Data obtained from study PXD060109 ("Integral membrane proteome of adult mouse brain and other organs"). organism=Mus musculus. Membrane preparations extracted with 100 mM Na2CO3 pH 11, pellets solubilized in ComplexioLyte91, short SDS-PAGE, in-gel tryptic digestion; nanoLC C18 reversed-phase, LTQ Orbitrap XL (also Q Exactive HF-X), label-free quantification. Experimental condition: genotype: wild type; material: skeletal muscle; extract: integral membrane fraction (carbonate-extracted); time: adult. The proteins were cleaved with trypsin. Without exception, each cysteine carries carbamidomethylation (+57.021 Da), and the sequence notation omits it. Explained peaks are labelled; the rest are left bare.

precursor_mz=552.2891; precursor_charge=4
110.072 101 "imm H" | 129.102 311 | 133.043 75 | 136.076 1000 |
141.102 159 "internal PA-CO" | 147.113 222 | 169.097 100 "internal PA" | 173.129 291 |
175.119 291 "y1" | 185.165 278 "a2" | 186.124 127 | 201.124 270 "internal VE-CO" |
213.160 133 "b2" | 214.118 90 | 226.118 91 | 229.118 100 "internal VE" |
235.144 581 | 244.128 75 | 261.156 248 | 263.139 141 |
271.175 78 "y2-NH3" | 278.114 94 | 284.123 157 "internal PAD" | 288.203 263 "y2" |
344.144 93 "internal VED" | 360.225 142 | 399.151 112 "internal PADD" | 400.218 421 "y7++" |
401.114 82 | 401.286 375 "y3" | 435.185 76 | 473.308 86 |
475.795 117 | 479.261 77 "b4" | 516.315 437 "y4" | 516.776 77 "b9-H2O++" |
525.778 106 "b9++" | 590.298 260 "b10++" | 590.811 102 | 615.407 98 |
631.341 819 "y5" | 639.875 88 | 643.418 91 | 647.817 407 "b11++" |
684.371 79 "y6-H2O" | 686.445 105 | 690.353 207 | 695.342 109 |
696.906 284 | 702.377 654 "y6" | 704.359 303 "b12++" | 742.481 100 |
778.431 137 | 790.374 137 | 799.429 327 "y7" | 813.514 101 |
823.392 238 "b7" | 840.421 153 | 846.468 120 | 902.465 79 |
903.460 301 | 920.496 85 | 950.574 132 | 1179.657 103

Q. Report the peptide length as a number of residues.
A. It contains 19 residues.

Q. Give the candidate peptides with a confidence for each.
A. {"LVEHSEQKVEDLPADDILR": 0.99}

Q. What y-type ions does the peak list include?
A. y1, y2, y3, y4, y5, y6 and y7.

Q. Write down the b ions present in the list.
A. b2, b4, b7, b9, b10, b11 and b12.